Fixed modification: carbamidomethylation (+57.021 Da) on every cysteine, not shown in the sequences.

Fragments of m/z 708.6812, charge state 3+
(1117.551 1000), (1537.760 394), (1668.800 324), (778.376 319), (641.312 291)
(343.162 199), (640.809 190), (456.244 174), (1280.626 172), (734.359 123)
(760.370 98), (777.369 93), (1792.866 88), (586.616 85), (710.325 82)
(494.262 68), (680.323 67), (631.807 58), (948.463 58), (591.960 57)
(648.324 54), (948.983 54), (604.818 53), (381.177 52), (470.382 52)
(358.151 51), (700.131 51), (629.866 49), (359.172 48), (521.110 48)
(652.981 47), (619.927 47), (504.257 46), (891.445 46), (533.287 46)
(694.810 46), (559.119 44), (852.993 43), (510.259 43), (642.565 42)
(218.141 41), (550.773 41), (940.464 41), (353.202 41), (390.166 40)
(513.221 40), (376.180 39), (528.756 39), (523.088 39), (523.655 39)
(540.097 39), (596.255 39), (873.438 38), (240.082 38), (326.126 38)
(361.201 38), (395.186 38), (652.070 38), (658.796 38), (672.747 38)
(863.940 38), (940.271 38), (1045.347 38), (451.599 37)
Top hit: DINLMASVYPELHHYGHK - almost certain
Modifications: none | Elemental formula: C96H142N26O27S | Calculated monoisotopic mass: 2123.0258 Da | Mass error: -1.9 ppm | Share of listed intensity explained: 63% | Bonds covered: 10 of 17 | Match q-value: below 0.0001 | Order taken from the database: D1-I2, A6-V8, P10-E11, Y15-K18
Peaks accounted for: y4 (504.26); y5 (641.31); y6 (778.38); y7 (891.45); y9 (1117.55); y10 (1280.63); y10 2+ (640.81); y13 (1537.76); y14 (1668.80); y16 2+ (948.46); b3 (343.16); b4 (456.24); y6-NH3 2+ (381.18); y9-NH3 2+ (550.77); y10-H2O 2+ (631.81); y13-H2O 2+ (760.37); int HYG (358.15); int NLM (359.17); int YPE (390.17); int PELHHY (777.37)

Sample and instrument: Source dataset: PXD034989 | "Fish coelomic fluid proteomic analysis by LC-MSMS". The sample was digested using trypsin. Data acquired on timsTOF Pro.